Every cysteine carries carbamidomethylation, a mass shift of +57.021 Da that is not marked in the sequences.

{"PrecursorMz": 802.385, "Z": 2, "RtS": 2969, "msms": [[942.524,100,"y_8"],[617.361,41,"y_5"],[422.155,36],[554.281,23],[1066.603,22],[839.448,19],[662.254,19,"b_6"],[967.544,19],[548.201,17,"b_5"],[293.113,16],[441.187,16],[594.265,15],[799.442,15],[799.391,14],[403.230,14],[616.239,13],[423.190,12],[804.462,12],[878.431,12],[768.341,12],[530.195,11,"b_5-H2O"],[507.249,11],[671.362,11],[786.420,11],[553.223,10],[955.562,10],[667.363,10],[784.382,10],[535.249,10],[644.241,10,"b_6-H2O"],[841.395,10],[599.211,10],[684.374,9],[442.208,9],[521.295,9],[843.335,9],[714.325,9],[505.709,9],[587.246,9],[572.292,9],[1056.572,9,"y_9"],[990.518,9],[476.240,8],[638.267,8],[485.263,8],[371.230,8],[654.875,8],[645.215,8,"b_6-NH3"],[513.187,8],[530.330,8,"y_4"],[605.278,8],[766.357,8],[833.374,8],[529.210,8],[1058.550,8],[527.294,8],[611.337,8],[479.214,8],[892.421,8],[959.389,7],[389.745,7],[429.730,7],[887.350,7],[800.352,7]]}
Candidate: LGDM[+15.9949]DNPEVSELLR
Reliability: 0.90
PTMs: oxidation on M4
Monoisotopic mass: 1602.7559 Da
Share of listed intensity explained: 27%
Backbone bonds with an ion: 4 of 13
Species: Arabidopsis thaliana
Precursor neutral mass: 1602.755 Da

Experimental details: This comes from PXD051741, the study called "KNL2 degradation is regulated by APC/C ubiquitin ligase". Organism of origin: Arabidopsis thaliana. Experimental condition: extract: IgG bead affinity purification, in-gel tryptic digest. Proteolysis: trypsin. MS instrument: maXis.